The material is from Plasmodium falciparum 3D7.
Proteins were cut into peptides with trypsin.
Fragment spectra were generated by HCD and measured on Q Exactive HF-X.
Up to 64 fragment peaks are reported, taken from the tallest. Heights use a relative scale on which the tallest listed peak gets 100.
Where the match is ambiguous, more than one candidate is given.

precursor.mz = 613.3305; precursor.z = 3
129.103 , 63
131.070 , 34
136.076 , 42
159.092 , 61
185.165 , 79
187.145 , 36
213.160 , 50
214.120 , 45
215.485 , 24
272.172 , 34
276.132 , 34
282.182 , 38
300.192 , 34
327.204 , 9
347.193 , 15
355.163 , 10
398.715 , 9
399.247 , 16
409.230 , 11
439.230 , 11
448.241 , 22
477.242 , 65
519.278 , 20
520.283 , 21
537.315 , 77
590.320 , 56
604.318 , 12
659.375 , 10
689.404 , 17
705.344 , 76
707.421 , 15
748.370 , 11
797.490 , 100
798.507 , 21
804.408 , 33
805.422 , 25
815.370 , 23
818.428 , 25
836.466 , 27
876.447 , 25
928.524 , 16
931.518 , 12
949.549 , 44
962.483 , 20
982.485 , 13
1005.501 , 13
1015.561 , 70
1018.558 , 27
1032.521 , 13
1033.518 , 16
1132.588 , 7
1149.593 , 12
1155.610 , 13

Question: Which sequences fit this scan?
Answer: VNIQDIHSIEVLGGSTR
Estimated probability: 99%

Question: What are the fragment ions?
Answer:
477.242 y5
590.320 y6 +L
689.404 y7 +V
818.428 y8 +E
931.518 y9 +I
1018.558 y10 +S
1155.610 y11 +H
214.120 b2 +VN
327.204 b3 +I
1149.593 b10
804.408 y15-NH3++
Further peaks fit a co-eluting peptide: TLKGETTTEAVDAATAEK/3 at m/z 612.65, with y3 347.193, y4 448.241, y5 519.278, y7 705.344, b10 1032.521